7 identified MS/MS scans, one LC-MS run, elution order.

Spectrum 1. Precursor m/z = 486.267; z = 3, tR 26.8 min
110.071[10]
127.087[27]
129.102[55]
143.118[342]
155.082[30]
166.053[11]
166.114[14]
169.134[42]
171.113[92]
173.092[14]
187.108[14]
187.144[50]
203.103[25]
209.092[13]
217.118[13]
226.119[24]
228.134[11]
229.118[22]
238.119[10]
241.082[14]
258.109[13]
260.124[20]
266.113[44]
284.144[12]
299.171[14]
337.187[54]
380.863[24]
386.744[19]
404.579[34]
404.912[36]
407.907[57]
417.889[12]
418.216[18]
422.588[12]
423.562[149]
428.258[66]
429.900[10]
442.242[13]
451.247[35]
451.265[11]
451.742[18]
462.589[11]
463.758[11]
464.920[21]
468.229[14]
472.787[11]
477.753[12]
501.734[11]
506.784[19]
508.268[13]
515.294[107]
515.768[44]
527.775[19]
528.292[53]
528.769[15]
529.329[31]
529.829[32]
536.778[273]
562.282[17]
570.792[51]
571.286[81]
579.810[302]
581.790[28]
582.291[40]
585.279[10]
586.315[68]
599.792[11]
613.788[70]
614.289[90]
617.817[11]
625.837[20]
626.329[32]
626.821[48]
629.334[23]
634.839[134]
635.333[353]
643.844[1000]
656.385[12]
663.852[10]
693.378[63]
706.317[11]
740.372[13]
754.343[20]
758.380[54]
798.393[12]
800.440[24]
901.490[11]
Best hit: AVQEQEIARREK
Assignment confidence: 0.99
Chemical formula: C60H105N21O21
Calculated monoisotopic mass: 1455.7794 Da
Explained intensity: 53%
Cleavages seen: 7 of 11
Matched peaks: 643.844 (y10++), 635.333 (y10-NH3++), 143.118 (a2+), 579.810 (y9++), 634.839 (y10-H2O++), 515.294 (y8++), 171.113 (b2+), 693.378 (y11++), 129.102 (y1-H2O+), 506.784 (y8-NH3++), 386.744 (y6++), 299.171 (b3+), 258.109 (internal QE), 798.393 (b7+), 462.589 (y11+++), 451.265 (y7++), 228.134 (internal VQ)

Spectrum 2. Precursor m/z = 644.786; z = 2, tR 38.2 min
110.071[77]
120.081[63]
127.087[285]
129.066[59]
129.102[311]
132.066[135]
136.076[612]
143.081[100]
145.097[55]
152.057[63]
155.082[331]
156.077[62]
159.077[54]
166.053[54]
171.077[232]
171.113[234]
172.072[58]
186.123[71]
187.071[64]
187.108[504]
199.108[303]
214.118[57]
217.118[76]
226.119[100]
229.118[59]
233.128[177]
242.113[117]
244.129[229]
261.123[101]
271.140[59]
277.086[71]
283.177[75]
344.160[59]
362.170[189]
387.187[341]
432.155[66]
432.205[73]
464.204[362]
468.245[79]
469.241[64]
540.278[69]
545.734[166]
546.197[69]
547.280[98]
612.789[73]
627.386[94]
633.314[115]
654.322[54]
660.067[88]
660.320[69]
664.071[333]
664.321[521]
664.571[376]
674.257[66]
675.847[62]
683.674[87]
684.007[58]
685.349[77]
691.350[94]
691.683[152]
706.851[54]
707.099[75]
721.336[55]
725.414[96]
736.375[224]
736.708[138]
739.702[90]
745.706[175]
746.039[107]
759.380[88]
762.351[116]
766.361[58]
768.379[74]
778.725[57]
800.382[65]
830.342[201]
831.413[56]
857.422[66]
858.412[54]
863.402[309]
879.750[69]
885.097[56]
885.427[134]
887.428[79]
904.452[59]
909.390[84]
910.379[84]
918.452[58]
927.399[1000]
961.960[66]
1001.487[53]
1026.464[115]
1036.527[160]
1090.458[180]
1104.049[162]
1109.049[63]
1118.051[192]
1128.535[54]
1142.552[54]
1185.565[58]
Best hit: TPYPGVQNHEM[+15.9949]
Assignment confidence: 0.99
Chemical formula: C55H81N15O19S
Calculated monoisotopic mass: 1287.5554 Da
Explained intensity: 34%
Cleavages seen: 7 of 10
Matched peaks: 927.399 (y8+), 136.076 (immonium Y), 464.204 (y8++), 863.402 (y8-CH4SO+), 199.108 (b2+), 171.113 (a2+), 830.342 (y7+), 362.170 (b3+), 1090.458 (y9+), 545.734 (y9++), 1026.464 (y9-CH4SO+), 633.314 (internal PGVQNH), 910.379 (y8-NH3+), 909.390 (y8-H2O+), 110.071 (immonium H), 432.205 (y8-CH4SO++), 612.789 (precursor-CH4SO++), 277.086 (y2-H2O+), 546.197 (y4+), 432.155 (y3+), 674.257 (y5+), 857.422 (b8+), 344.160 (b3-H2O+), 166.053 (y1+)

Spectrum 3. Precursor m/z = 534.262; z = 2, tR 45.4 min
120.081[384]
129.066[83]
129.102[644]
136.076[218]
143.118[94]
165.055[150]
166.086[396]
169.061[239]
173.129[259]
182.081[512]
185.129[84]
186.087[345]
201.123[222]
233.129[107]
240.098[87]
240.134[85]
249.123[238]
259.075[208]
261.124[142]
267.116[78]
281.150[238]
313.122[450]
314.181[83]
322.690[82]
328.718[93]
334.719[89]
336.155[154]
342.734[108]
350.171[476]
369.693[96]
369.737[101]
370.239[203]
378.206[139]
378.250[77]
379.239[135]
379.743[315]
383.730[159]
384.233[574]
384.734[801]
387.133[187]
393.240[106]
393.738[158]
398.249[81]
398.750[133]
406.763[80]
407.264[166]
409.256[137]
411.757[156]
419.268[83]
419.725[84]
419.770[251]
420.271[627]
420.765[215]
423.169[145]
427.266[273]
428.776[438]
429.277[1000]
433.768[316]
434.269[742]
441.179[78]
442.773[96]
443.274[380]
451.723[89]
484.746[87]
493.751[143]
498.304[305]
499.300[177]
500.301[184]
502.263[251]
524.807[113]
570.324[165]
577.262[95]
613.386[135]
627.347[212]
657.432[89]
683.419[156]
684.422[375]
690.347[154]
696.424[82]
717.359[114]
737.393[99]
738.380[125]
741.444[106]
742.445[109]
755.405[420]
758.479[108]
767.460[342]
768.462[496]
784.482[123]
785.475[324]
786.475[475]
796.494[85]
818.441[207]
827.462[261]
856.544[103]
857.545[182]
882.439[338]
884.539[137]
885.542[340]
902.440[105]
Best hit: GQKLAEQM[+15.9949]F
Assignment confidence: 0.99
Chemical formula: C46H74N12O15S
Calculated monoisotopic mass: 1066.5117 Da
Explained intensity: 24%
Cleavages seen: 7 of 8
Matched peaks: 313.122 (y2+), 755.405 (b7+), 166.086 (y1+), 120.081 (immonium F), 186.087 (b2+), 882.439 (y7+), 498.304 (b5+), 427.266 (b4+), 502.263 (precursor-CH4SO++), 169.061 (b2-NH3+), 249.123 (y2-CH4SO+), 627.347 (b6+), 818.441 (y7-CH4SO+), 690.347 (y6-CH4SO+), 423.169 (y3-H2O+), 378.206 (b7++), 409.256 (b4-H2O+), 738.380 (b7-NH3+), 902.440 (b8+), 737.393 (b7-H2O+), 369.693 (b7-NH3++), 577.262 (y5-CH4SO+), 451.723 (b8++), 314.181 (b3+), 441.179 (y3+)

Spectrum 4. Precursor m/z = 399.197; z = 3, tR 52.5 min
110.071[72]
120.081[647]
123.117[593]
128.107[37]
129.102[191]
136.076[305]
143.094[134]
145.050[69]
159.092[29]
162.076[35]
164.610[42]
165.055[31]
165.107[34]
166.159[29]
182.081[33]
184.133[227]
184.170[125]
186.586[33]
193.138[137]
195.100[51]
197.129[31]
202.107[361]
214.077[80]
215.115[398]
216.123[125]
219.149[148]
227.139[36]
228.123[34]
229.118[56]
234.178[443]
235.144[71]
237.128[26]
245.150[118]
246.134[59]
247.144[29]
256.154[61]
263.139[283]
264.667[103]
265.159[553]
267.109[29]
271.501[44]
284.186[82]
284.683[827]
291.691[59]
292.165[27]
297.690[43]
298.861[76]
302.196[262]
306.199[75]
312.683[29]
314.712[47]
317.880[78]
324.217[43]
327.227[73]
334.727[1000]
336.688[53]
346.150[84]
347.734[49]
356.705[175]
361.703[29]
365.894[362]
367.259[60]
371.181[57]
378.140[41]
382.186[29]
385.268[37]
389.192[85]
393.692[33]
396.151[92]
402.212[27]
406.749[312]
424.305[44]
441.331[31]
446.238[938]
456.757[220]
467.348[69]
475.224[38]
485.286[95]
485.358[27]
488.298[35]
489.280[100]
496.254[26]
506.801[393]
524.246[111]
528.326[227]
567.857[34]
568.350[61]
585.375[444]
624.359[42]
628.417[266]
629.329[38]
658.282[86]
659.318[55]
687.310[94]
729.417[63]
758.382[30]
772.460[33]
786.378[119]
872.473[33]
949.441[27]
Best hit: FVYKEEHPF
Assignment confidence: 0.90
Chemical formula: C59H78N12O15
Calculated monoisotopic mass: 1194.5710 Da
Explained intensity: 13%
Cleavages seen: 4 of 8
Matched peaks: 120.081 (immonium F), 136.076 (immonium Y), 263.139 (y2+), 219.149 (a2+), 786.378 (y6+), 658.282 (y5+), 110.071 (immonium H), 475.224 (y7++), 393.692 (y6++), 382.186 (y3-H2O+), 247.144 (b2+), 949.441 (y7+)

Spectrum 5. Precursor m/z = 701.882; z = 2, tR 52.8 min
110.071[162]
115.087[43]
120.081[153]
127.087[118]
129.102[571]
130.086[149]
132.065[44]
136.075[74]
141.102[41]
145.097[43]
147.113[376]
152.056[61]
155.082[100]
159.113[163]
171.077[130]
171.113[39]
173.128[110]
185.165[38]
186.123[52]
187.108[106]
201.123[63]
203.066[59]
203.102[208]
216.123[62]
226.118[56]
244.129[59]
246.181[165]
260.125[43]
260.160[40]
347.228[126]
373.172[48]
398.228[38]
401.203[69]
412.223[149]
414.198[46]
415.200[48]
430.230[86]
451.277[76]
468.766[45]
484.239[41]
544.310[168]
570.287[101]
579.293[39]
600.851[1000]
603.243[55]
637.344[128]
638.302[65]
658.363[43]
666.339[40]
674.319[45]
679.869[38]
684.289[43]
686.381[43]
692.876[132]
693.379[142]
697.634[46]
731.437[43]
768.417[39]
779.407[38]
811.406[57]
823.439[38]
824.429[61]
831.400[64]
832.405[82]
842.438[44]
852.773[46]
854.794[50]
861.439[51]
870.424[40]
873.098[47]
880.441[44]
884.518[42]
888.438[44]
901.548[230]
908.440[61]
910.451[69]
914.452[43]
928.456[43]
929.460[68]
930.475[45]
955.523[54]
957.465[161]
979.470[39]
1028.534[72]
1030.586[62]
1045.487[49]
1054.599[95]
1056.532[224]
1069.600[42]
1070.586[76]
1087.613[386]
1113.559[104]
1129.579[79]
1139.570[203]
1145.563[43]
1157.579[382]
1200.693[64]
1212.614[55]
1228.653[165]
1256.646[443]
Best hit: SDIGEGIREVTVK
Assignment confidence: 0.99
Chemical formula: C59H103N17O22
Calculated monoisotopic mass: 1401.7464 Da
Explained intensity: 58%
Cleavages seen: 10 of 12
Matched peaks: 600.851 (y11++), 129.102 (y1-H2O+), 1256.646 (b12+), 1087.613 (y10+), 1157.579 (b11+), 147.113 (y1+), 901.548 (y8+), 1056.532 (b10+), 1139.570 (b11-H2O+), 544.310 (y10++), 1228.653 (a12+), 246.181 (y2+), 957.465 (b9+), 130.086 (y1-NH3+), 693.379 (precursor-H2O++ isotope), 692.876 (precursor-H2O++), 347.228 (y3+), 173.128 (internal VT-CO), 570.287 (b11-H2O++), 1129.579 (a11+), 451.277 (y8++), 1070.586 (y10-NH3+), 1028.534 (a10+), 1200.693 (y11+), 201.123 (internal VT), 1030.586 (y9+), 203.066 (b2+), 373.172 (b4+), 658.363 (y12++), 731.437 (y6+), 1069.600 (y10-H2O+), 884.518 (y8-NH3+), 579.293 (b11++), 171.113 (internal IG)

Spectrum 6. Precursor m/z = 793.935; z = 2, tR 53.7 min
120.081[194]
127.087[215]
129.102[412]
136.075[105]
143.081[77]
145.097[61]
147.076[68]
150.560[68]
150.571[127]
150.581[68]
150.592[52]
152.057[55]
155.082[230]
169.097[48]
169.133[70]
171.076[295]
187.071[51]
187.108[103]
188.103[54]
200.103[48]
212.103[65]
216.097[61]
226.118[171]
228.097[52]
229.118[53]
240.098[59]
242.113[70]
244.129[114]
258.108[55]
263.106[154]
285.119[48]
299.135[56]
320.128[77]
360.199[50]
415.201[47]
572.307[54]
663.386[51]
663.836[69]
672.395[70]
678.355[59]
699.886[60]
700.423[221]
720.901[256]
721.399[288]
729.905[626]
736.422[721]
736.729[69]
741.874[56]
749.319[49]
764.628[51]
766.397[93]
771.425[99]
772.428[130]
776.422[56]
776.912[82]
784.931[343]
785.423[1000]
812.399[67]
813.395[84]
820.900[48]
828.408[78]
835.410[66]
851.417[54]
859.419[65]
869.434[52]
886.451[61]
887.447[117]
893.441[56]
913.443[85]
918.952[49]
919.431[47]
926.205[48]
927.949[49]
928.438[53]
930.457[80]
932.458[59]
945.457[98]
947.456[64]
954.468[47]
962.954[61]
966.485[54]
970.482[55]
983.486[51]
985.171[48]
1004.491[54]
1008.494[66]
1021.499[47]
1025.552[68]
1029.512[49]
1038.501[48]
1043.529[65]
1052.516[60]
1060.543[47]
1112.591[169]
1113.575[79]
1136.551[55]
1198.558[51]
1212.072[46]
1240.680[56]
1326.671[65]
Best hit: DTIKSNLDRALGRQ
Assignment confidence: 0.90
Chemical formula: C65H115N23O23
Calculated monoisotopic mass: 1585.8536 Da
Explained intensity: 32%
Cleavages seen: 5 of 13
Matched peaks: 785.423 (precursor-NH3++), 736.422 (y13++), 784.931 (precursor-H2O++), 721.399 (b13++ isotope), 720.901 (b13++), 700.423 (y6+), 1112.591 (y10-NH3+), 772.428 (b7+), 887.447 (b8+), 147.076 (y1+), 1240.680 (y11-NH3+), 869.434 (b8-H2O+), 360.199 (y3+)

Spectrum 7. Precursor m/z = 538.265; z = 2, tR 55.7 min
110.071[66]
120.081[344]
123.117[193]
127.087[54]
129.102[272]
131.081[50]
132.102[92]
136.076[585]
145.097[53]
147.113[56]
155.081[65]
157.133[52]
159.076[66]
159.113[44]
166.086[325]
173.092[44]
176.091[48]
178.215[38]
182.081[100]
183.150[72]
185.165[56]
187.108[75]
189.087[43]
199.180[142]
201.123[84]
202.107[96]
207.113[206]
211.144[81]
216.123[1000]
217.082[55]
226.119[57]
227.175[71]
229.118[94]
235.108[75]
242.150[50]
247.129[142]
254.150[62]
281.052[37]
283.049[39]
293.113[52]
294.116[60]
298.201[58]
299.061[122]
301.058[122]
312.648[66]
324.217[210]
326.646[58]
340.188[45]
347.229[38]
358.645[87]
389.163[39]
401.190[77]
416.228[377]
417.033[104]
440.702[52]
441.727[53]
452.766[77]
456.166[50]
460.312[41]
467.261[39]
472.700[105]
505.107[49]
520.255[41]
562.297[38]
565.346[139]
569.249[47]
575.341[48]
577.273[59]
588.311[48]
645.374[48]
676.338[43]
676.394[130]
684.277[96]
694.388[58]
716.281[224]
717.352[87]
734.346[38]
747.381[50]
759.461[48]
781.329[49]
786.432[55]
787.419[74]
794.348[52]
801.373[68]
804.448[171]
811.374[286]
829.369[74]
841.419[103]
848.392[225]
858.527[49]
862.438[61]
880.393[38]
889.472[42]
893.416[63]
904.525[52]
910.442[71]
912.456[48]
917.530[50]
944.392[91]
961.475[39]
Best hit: YANKYNGVF
Assignment confidence: 0.99
Chemical formula: C51H70N12O14
Calculated monoisotopic mass: 1074.5134 Da
Explained intensity: 22%
Cleavages seen: 4 of 8
Matched peaks: 136.076 (immonium Y), 120.081 (immonium F), 166.086 (y1+), 811.374 (b7+), 207.113 (a2+), 841.419 (y7+), 235.108 (b2+), 910.442 (b8+), 893.416 (b8-NH3+), 794.348 (b7-NH3+), 912.456 (y8+), 520.255 (internal NKYN)

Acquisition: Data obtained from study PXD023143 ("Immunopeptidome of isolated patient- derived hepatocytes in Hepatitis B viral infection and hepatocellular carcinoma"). Origin (species): Homo sapiens. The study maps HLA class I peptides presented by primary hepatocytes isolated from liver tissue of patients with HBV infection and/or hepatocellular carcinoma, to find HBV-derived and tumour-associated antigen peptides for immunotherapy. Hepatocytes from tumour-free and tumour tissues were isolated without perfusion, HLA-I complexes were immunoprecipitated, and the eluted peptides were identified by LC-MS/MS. Sample details: extract: HLA-I bound peptides (immunoprecipitation). No enzymatic digestion preceded the measurement of these peptides. Run on Orbitrap Fusion Lumos, fragmented with HCD.